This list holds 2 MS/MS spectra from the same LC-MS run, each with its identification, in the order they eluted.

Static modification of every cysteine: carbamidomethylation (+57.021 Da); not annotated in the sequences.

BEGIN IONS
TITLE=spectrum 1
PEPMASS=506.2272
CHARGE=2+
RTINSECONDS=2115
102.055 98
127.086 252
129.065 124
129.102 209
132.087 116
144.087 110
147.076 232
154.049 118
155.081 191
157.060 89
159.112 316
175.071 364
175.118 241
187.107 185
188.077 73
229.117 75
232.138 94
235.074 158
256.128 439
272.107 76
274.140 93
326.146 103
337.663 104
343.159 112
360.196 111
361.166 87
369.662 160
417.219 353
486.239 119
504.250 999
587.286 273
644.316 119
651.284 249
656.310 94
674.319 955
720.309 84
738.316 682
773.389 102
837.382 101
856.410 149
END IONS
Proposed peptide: SSVSM[+15.9949]SGGAGR (confidence 0.99)
Error: -5.2 ppm
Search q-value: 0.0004
From protein: Keratin, type II cytoskeletal 4 (KRT4, P19013)
Cleavage: one end was not made by the enzyme
Ions assigned: {"y1": 175.12, "y2": 232.14, "y4": 360.20, "y5": 417.22, "y6": 504.25, "y7": 651.28, "y7^2": 326.15, "y8": 738.32, "y8^2": 369.66, "y9": 837.38, "b2": 175.07, "b3": 274.14, "b4": 361.17, "y6-H2O": 486.24, "y7-CH4SO": 587.29, "y8-CH4SO": 674.32, "y8-H2O": 720.31, "y8-CH4SO^2": 337.66, "y9-CH4SO": 773.39, "b2-H2O": 157.06, "b3-H2O": 256.13, "b4-H2O": 343.16, "a2": 147.08, "int. GA": 129.07, "int. SV-CO": 159.11, "int. SV": 187.11, "int. SM[+15.9949]": 235.07}

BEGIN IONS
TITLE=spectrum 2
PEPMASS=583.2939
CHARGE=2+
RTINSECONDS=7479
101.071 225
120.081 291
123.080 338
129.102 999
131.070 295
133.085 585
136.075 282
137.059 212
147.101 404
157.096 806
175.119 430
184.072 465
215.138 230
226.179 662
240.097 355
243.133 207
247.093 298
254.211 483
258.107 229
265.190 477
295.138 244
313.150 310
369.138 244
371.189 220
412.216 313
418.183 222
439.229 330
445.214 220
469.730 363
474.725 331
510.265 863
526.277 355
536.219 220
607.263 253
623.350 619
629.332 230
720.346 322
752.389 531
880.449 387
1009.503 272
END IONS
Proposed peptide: [+43.0058]-LEQEIATYR (confidence 0.90)
Error: -3.6 ppm
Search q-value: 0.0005
Ions assigned: {"y1": 175.12, "y3": 439.23, "y4": 510.27, "y5": 623.35, "y6": 752.39, "y7": 880.45, "y8": 1009.50, "b1": 157.10, "a1": 129.10, "int. QEI": 371.19, "imm(Q)": 101.07, "imm(Y)": 136.08}

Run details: Species listed for the study: Mycobacterium tuberculosis and Homo sapiens. The sample: extract: FASP tryptic digest. Protease for the digest: trypsin. Data were collected with HCD fragmentation on Q Exactive.